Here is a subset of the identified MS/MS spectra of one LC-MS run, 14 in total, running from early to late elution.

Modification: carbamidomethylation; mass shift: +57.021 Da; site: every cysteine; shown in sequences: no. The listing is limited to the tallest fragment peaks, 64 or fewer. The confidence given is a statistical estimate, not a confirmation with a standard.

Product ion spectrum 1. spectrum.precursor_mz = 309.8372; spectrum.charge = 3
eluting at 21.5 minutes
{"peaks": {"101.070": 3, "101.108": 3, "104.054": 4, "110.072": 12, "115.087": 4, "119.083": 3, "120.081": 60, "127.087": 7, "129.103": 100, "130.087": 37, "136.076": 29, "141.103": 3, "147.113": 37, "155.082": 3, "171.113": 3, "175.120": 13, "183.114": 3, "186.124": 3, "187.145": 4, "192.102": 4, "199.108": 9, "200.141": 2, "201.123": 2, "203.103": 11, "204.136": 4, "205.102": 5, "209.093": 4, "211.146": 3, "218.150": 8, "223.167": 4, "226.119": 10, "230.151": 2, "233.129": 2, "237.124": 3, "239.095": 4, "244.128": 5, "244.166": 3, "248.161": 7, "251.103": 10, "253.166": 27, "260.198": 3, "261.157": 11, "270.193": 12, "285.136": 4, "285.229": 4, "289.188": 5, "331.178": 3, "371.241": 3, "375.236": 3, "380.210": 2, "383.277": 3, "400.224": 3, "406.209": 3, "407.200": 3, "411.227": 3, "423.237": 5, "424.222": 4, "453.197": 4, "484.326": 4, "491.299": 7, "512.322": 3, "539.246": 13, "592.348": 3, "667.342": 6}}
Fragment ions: 101.108 [imm. K], 120.081 [imm. F], 129.103 [y1-18], 130.087 [y1-17], 136.076 [imm. Y], 147.113 [y1], 186.124 [b3-18^2+], 244.128 [y2-17], 261.157 [b2], 371.241 [b3-18], 406.209 [y3-18], 407.200 [y3-17], 424.222 [y3], 539.246 [y4], 667.342 [b5]
Best candidate: LFKDYNK (prob. 98%)
Intensity explained: 56%; Bond coverage: 5 of 6; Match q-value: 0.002; Order not fixed by the main ion series: L1-F2

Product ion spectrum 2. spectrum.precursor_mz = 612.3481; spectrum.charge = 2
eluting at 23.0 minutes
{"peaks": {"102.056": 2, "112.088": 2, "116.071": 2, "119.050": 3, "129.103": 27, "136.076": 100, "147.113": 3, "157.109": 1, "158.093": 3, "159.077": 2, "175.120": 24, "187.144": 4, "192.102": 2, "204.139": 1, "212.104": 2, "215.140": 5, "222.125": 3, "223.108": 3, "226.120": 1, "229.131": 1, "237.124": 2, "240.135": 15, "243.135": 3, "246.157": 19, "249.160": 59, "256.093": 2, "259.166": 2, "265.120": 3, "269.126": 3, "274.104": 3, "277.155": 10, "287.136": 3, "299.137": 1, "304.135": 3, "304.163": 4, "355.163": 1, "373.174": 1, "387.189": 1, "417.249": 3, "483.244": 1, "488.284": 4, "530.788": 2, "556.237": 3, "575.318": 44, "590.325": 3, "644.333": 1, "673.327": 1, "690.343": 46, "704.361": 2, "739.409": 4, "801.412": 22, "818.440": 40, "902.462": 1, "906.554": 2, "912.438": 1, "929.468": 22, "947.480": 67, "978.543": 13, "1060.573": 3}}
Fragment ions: 112.088 [imm. R-17], 157.109 [y1-18], 158.093 [y1-17], 175.120 [y1], 187.144 [a2], 215.140 [b2], 229.131 [y2-17], 246.157 [y2], 739.409 [y7], 978.543 [b9]
Best candidate: TINRPIAPDAR (prob. 90%)
Intensity explained: 13%; Bond coverage: 4 of 10; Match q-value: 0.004; Order not fixed by the main ion series: T1-I2, N3-R4, P5-D9
Probably co-isolated: YIEKDSALER [z=2] - 277.155 [b2], 304.163 [y2], 417.249 [y3], 488.284 [y4], 575.318 [y5], 690.343 [y6], 818.440 [y7], 947.480 [y8], 1060.573 [y9]

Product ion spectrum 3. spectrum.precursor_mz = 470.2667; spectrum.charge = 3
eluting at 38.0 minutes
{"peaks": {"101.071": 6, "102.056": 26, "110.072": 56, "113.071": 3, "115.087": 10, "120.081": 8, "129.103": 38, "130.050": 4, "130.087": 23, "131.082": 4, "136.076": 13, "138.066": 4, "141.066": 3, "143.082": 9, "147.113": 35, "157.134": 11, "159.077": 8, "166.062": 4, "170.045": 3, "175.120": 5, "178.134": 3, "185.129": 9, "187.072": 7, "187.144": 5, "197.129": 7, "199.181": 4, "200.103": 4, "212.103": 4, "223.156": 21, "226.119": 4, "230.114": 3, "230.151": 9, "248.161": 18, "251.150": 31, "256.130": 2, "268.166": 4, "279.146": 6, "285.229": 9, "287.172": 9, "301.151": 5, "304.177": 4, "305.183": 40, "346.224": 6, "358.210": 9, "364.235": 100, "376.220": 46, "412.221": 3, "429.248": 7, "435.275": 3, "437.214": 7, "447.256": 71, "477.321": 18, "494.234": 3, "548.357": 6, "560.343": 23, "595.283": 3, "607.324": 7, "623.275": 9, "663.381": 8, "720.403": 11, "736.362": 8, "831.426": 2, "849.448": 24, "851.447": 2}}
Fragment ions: 102.056 [imm. E], 110.072 [imm. H], 115.087 [AA-28 internal], 129.103 [y1-18], 130.087 [y1-17], 131.082 [GT-28 internal], 141.066 [GT-18 internal], 143.082 [AA internal], 147.113 [y1], 157.134 [IA-28 internal], 159.077 [GT internal], 185.129 [IA internal], 187.072 [AD internal], 199.181 [a2], 200.103 [AAG internal], 212.103 [AGT-18 internal], 223.156 [IH-28 internal], 230.114 [AGT internal], 230.151 [y2-18], 248.161 [y2], 251.150 [IH internal], 287.172 [y3-18], 301.151 [AAGT internal], 305.183 [y3], 346.224 [b3-18], 358.210 [y4-18], 364.235 [b3], 376.220 [y4], 429.248 [y5-18], 435.275 [IHIA internal], 437.214 [HIAD internal], 447.256 [y5], 477.321 [b4], 548.357 [b5], 560.343 [y6], 663.381 [b6], 720.403 [b7], 849.448 [b8]
Best candidate: IIHIADGELAAGTK (prob. 99%)
Intensity explained: 85%; Bond coverage: 11 of 13; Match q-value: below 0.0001; Order not fixed by the main ion series: I1-H3

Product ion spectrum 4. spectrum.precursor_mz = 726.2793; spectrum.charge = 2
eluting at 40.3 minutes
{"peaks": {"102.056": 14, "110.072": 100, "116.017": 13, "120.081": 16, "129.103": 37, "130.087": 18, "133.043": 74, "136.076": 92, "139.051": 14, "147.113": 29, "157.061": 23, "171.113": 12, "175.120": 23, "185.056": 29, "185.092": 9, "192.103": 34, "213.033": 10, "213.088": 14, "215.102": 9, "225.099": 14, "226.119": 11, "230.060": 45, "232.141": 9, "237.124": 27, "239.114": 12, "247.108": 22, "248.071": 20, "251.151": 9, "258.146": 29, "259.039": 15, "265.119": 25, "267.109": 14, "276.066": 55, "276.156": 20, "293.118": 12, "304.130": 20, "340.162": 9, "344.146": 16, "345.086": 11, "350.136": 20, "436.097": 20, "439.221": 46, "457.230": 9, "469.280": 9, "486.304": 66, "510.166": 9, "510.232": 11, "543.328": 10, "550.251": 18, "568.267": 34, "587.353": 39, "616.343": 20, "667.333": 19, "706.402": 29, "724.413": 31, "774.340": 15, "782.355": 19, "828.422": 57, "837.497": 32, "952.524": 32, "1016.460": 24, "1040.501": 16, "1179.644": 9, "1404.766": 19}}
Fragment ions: 102.056 [imm. E], 120.081 [imm. F], 129.103 [y1-18], 130.087 [y1-17], 133.043 [a1], 136.076 [imm. Y], 147.113 [y1], 248.071 [a2], 258.146 [y2-18], 276.066 [b2], 276.156 [y2], 344.146 [DVE internal], 350.136 [SFD internal], 436.097 [b3], 439.221 [y3], 510.166 [DCSF internal], 550.251 [y4-18], 568.267 [y4], 667.333 [y5], 782.355 [y6], 1016.460 [y8]
Best candidate: CDCSFDVEYEK (prob. 99%)
Intensity explained: 40%; Bond coverage: 8 of 10; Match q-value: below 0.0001; Order not fixed by the main ion series: C1-D2, S4-F5
Probably co-isolated: YTGVEHSPQNIDLHTPLTR [z=3] - 175.120 [y1], 265.119 [b2], 486.304 [y4], 587.353 [y5], 724.413 [y6], 774.340 [b7], 837.497 [y7], 952.524 [y8], 1179.644 [y10], 1404.766 [y12]

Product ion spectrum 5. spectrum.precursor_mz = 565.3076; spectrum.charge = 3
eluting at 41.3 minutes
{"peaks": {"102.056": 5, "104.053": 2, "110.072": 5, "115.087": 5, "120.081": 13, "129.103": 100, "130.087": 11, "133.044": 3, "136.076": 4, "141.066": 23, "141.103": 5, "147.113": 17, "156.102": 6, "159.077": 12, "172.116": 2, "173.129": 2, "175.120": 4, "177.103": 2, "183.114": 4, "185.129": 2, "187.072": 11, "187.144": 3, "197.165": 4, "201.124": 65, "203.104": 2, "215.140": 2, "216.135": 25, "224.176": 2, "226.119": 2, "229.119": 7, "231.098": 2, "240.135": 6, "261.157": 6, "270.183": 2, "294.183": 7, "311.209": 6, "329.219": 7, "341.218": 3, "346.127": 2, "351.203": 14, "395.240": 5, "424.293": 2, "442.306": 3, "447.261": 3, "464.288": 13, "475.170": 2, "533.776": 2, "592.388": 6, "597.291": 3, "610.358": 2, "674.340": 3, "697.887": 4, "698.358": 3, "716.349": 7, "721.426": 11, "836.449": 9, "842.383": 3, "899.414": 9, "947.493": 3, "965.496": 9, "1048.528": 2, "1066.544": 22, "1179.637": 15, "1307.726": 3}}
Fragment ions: 102.056 [imm. E], 120.081 [imm. F], 129.103 [y1-18], 130.087 [y1-17], 147.113 [y1], 159.077 [a2], 187.072 [b2], 294.183 [y2], 311.209 [ISK-18 internal], 329.219 [ISK internal], 346.127 [TED internal], 351.203 [y3], 442.306 [ISKL internal], 447.261 [y4-17], 464.288 [y4], 475.170 [TEDE internal], 533.776 [y9^2+], 592.388 [y5], 610.358 [b6-18], 697.887 [y12^2+], 721.426 [y6], 836.449 [y7], 947.493 [y8-18], 965.496 [y8], 1048.528 [y9-18], 1066.544 [y9], 1179.637 [y10], 1307.726 [y11]
Best candidate: ADISKLTEDEKIGFK (prob. 99%)
Intensity explained: 57%; Bond coverage: 13 of 14; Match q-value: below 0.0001; Order not fixed by the main ion series: A1-D2

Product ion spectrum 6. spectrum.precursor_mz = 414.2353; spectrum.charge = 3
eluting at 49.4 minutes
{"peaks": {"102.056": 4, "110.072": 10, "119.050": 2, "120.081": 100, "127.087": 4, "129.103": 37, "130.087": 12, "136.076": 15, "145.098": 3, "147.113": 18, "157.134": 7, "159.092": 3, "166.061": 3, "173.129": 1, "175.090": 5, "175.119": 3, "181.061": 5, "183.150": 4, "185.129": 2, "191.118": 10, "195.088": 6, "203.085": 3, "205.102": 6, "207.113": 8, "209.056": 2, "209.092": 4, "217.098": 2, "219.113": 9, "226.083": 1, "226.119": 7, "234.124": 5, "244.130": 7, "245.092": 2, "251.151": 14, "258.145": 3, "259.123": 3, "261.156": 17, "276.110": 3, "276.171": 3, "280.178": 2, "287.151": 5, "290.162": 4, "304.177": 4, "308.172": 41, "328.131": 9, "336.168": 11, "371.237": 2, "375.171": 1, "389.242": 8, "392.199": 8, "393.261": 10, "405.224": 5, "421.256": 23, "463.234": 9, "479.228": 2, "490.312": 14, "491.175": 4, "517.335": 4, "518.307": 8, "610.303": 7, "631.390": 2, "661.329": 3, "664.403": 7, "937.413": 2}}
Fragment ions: 110.072 [imm. H], 120.081 [imm. F], 129.103 [y1-18], 130.087 [y1-17], 147.113 [y1], 175.090 [AM-28 internal], 191.118 [FA-28 internal], 195.088 [HG internal], 203.085 [AM internal], 219.113 [FA internal], 244.130 [y2-17], 251.151 [b2], 261.156 [y2], 280.178 [a3], 290.162 [b3-18], 308.172 [b3], 375.171 [y3-17], 392.199 [y3], 393.261 [a4], 405.224 [HGIP internal], 421.256 [b4], 463.234 [y4], 490.312 [a5], 518.307 [b5], 610.303 [y5], 631.390 [b6]
Best candidate: IHGIPIFAMNK (prob. 99%)
Intensity explained: 70%; Bond coverage: 9 of 10; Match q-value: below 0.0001; Order not fixed by the main ion series: I1-H2

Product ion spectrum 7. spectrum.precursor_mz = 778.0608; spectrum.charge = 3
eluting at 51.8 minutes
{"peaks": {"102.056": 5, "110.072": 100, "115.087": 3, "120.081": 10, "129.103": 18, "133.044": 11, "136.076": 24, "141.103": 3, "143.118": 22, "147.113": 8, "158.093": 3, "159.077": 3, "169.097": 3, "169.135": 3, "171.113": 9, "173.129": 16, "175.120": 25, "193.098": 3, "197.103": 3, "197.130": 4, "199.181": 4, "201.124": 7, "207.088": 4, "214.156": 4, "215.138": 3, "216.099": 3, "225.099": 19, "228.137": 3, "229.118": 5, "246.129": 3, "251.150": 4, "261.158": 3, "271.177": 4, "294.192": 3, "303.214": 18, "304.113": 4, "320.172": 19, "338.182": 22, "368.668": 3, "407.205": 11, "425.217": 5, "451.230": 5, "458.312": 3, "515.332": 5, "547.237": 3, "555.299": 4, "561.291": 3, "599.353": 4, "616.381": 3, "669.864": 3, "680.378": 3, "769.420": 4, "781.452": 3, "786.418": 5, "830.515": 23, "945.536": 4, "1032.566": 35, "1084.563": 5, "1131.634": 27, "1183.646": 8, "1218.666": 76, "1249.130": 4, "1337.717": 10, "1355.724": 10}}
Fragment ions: 102.056 [imm. E], 110.072 [imm. H], 133.044 [imm. C(cam)], 136.076 [imm. Y], 143.118 [a2], 158.093 [y1-17], 171.113 [b2], 175.120 [y1], 303.214 [y2], 304.113 [STD internal], 555.299 [y4], 1084.563 [y9], 1183.646 [y10]
Best candidate: GILGYCNEEIVSTDIIHDKR (prob. 90%)
Intensity explained: 35%; Bond coverage: 6 of 19; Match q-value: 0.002; Order not fixed by the main ion series: G1-I2, L3-I10, S12-I16, H17-D18
Probably co-isolated: SLHSVSDTLTGGLLR [z=2] - 201.124 [b2], 338.182 [b3], 425.217 [b4], 458.312 [y4], 515.332 [y5], 616.381 [y6], 830.515 [y8], 945.536 [y9], 1032.566 [y10], 1131.634 [y11], 1218.666 [y12], 1355.724 [y13]

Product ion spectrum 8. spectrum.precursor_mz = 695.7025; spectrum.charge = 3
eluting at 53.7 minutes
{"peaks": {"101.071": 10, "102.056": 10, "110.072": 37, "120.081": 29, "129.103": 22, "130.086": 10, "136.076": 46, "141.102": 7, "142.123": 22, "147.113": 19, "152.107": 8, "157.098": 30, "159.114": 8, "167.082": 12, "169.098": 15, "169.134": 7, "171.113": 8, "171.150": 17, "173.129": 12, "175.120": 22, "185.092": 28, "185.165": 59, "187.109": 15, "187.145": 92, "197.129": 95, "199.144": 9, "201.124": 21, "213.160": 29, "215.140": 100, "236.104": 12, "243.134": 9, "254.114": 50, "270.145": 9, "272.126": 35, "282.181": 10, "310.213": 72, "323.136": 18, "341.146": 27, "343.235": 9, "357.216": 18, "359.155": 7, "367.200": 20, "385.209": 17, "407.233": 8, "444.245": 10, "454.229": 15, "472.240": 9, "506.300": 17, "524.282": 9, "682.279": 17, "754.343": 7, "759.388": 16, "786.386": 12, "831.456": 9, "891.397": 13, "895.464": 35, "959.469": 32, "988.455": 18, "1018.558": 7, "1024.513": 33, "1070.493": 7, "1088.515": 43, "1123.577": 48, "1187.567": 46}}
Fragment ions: 102.056 [imm. E], 110.072 [imm. H], 129.103 [y1-18], 130.086 [y1-17], 147.113 [y1], 187.145 [a2], 197.129 [b2-18], 215.140 [b2], 254.114 [SPS-18 internal], 272.126 [SPS internal], 310.213 [b3-18], 343.235 [y3-64], 359.155 [SPSS internal], 385.209 [PSSI internal], 407.233 [y3], 506.300 [y4], 786.386 [y15^2+], 895.464 [y9-64], 959.469 [y9], 1024.513 [y10-64], 1070.493 [y10-18], 1088.515 [y10], 1123.577 [y11-64], 1187.567 [y11]
Best candidate: ITLVSPSSIVEGGSHDVM[Oxidation]LK (prob. 90%)
Intensity explained: 56%; Bond coverage: 8 of 19; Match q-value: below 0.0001; Order not fixed by the main ion series: I1-T2, L3-S5, P6-I9, G12-D16, M18-L19

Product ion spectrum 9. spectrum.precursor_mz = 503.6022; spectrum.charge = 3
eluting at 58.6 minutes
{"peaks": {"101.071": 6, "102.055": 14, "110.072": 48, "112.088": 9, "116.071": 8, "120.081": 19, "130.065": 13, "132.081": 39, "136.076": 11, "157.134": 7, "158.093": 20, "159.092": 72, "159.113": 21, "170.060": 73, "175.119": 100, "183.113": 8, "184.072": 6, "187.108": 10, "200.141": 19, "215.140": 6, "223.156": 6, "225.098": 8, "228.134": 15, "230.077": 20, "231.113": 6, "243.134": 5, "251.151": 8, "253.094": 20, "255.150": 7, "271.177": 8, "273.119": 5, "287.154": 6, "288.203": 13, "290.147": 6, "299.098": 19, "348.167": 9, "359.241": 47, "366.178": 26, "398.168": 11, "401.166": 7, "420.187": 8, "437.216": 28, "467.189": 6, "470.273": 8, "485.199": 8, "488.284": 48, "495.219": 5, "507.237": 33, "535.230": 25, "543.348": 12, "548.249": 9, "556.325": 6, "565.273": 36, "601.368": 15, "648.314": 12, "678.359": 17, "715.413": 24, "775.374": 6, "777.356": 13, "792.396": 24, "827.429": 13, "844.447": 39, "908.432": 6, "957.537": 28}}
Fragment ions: 102.055 [imm. E], 110.072 [imm. H], 112.088 [imm. R-17], 158.093 [y1-17], 159.092 [imm. W], 175.119 [y1], 200.141 [NL-28 internal], 215.140 [LE-28 internal], 223.156 [HL-28 internal], 225.098 [DH-28 internal], 228.134 [NL internal], 243.134 [LE internal], 251.151 [HL internal], 253.094 [DH internal], 271.177 [y2-17], 288.203 [y2], 359.241 [y3], 366.178 [LDH internal], 470.273 [y4-18], 488.284 [y4], 495.219 [DHLE internal], 601.368 [y5], 715.413 [y6], 827.429 [y7-17], 844.447 [y7], 908.432 [b7], 957.537 [y8]
Best candidate: WLDHLENLEALR (prob. 99%)
Intensity explained: 53%; Bond coverage: 8 of 11; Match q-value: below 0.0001; Order not fixed by the main ion series: W1-H4
Probably co-isolated: NDSVSVLNIQFDR [z=3] - 230.077 [b2], 290.147 [y2], 437.216 [y3], 565.273 [y4], 678.359 [y5], 792.396 [y6]

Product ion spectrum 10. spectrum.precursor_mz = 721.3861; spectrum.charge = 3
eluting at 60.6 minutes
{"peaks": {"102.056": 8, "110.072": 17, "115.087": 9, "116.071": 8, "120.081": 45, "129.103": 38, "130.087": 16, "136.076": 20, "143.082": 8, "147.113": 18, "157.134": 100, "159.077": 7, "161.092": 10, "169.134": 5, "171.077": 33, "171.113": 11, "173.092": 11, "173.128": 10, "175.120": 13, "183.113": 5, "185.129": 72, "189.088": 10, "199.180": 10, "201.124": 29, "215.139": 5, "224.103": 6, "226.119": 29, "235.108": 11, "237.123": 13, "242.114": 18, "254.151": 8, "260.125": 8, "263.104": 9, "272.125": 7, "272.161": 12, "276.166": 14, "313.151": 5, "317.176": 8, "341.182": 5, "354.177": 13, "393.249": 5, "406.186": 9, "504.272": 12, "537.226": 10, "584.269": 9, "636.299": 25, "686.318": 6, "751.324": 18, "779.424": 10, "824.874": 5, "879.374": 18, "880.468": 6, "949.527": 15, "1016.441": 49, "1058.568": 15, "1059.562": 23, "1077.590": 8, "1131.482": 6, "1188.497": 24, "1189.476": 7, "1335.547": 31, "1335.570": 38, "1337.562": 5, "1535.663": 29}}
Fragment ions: 102.056 [imm. E], 120.081 [imm. F], 129.103 [y1-18], 130.087 [y1-17], 147.113 [y1], 161.092 [a2], 171.077 [b2-18], 189.088 [b2], 272.125 [b3-18], 504.272 [y4], 779.424 [y6], 949.527 [y8], 1077.590 [y9]
Best candidate: TSTPQQTEIVQGIFKDIEK (prob. 90%)
Intensity explained: 21%; Bond coverage: 6 of 18; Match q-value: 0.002; Order not fixed by the main ion series: T1-S2, T3-V10, G12-I13, F14-K15, D16-E18

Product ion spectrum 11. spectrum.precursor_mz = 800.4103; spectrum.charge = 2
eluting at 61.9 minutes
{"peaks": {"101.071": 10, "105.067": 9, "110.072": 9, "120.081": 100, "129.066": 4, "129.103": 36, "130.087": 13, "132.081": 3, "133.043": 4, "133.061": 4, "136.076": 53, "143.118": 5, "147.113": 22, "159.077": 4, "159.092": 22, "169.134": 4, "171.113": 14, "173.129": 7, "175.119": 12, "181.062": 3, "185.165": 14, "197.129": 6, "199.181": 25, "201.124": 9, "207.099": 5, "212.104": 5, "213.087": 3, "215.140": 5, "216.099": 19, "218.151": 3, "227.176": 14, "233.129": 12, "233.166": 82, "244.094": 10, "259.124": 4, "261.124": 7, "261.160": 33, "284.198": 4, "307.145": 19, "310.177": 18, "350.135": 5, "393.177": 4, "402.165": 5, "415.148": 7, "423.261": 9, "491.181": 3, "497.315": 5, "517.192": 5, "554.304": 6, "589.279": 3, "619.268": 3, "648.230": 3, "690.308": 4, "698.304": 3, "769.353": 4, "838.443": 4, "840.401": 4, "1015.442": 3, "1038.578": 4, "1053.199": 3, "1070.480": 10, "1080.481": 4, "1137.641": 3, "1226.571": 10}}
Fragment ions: 101.071 [imm. Q], 120.081 [imm. F], 129.103 [y1-18], 130.087 [y1-17], 136.076 [imm. Y], 143.118 [IG-28 internal], 147.113 [y1], 171.113 [IG internal], 199.181 [II-28 internal], 216.099 [DQ-28 internal], 227.176 [II internal], 233.166 [a2], 244.094 [DQ internal], 261.160 [b2], 284.198 [IIG internal], 310.177 [y2], 402.165 [SDQA internal], 423.261 [y3], 554.304 [y4], 1070.480 [y9], 1226.571 [y11]
Best candidate: FIIGVDSDQAMLYK (prob. 99%)
Intensity explained: 67%; Bond coverage: 7 of 13; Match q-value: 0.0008; Order not fixed by the main ion series: F1-I2, G4-V5, D6-A10

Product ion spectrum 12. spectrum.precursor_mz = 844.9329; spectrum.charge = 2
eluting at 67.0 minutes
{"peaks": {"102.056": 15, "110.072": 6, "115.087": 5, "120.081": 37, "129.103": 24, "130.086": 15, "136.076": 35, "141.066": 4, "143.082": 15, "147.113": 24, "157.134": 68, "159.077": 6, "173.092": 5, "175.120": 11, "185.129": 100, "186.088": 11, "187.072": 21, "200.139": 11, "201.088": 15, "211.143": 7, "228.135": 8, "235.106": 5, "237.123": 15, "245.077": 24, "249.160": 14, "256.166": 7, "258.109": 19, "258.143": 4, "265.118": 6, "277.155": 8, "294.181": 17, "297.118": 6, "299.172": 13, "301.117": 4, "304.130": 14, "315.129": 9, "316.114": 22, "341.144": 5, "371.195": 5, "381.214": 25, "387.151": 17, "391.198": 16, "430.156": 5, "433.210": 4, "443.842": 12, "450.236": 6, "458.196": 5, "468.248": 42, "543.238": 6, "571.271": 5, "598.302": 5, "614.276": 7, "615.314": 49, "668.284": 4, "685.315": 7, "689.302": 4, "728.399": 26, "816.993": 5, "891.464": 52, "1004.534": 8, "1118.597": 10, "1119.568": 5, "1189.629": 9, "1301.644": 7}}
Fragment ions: 102.056 [imm. E], 115.087 [AA-28 internal], 120.081 [imm. F], 129.103 [y1-18], 130.086 [y1-17], 136.076 [imm. Y], 143.082 [AA internal], 147.113 [y1], 157.134 [a2], 159.077 [AD-28 internal], 173.092 [EA-28 internal], 185.129 [b2], 186.088 [AN internal], 187.072 [AD internal], 200.139 [NI-28 internal], 201.088 [EA internal], 228.135 [NI internal], 235.106 [FS internal], 245.077 [DE internal], 256.166 [b3], 258.109 [AAD internal], 277.155 [y2-17], 294.181 [y2], 297.118 [EAN-18 internal], 299.172 [ANI internal], 315.129 [EAN internal], 316.114 [ADE internal], 371.195 [b4], 381.214 [y3], 387.151 [AADE internal], 391.198 [NIY internal], 430.156 [DEAN internal], 450.236 [y4-18], 468.248 [y4], 571.271 [b6], 615.314 [y5], 668.284 [b7-17], 685.315 [b7], 728.399 [y6], 891.464 [y7], 1118.597 [y9], 1189.629 [y10], 1301.644 [y11-17]
Best candidate: IAADEANIYLFSSFK (prob. 99%)
Intensity explained: 85%; Bond coverage: 13 of 14; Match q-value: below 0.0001; Order not fixed by the main ion series: I1-A2

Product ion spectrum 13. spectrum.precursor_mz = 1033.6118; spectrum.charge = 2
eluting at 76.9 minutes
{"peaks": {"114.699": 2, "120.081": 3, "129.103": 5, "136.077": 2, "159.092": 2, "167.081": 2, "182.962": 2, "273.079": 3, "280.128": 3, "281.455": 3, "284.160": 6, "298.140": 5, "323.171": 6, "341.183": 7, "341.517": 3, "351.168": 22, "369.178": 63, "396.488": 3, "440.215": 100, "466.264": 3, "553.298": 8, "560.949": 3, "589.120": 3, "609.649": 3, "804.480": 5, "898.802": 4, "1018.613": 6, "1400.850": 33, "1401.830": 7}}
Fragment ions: 129.103 [y1-18], 280.128 [b3-18], 284.160 [PSV internal], 298.140 [b3], 341.183 [a4], 351.168 [b4-18], 369.178 [b4], 440.215 [b5], 553.298 [b6], 804.480 [y7], 1018.613 [y9], 1400.850 [y13]
Best candidate: [Gln->pyro-Glu]-QVSAAILPSVVTLSVTEIKK (prob. 90%)
Intensity explained: 83%; Bond coverage: 7 of 19; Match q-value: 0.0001; Order not fixed by the main ion series: Q1-S3, P8-V11, T12-L13, S14-K20

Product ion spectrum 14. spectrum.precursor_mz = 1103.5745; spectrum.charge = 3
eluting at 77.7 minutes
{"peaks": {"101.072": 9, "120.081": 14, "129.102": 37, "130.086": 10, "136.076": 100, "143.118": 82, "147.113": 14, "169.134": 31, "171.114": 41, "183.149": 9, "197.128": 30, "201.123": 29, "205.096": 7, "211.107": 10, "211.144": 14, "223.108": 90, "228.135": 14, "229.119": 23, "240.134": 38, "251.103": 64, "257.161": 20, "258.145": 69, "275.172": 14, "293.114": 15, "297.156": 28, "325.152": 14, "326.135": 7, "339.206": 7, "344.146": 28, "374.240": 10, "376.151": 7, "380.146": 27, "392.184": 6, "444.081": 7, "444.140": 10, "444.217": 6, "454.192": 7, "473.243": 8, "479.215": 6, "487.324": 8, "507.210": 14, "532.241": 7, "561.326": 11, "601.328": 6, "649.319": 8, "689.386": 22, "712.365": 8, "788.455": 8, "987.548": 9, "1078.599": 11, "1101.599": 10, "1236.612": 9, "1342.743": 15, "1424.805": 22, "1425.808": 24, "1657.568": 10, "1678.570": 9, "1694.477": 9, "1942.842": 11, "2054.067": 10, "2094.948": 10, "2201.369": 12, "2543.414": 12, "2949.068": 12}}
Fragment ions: 101.072 [imm. Q], 120.081 [imm. F], 129.102 [y1-18], 130.086 [y1-17], 136.076 [imm. Y], 143.118 [a2], 147.113 [y1], 171.114 [b2], 240.134 [b3-18], 257.161 [y2-18], 258.145 [b3], 275.172 [y2], 326.135 [EVD-18 internal], 344.146 [EVD internal], 374.240 [y3], 376.151 [DYP internal], 380.146 [SYE internal], 392.184 [YEV internal], 473.243 [PVFE internal], 479.215 [SYEV internal], 487.324 [y4], 507.210 [YEVD internal], 532.241 [b5-18], 649.319 [b6], 689.386 [y6], 788.455 [y7], 987.548 [y9], 1101.599 [y10], 1424.805 [y13], 1425.808 [y13 13C]
Best candidate: GISYEVDIDYPVFEKEPLLNAQVSDIVQK (prob. 90%)
Intensity explained: 55%; Bond coverage: 12 of 28; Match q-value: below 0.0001; Order not fixed by the main ion series: G1-I2, Y4-V6, D7-E16, P17-L19, A21-Q22, S24-D25

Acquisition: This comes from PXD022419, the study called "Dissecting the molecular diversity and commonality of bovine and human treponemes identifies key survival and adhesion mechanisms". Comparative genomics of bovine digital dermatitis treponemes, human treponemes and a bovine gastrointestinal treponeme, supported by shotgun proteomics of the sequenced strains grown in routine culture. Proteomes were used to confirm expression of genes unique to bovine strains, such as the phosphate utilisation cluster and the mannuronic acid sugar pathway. Sample details: material: cell pellet. Enzyme used for proteolysis: trypsin. Note that the instrument was Q Exactive.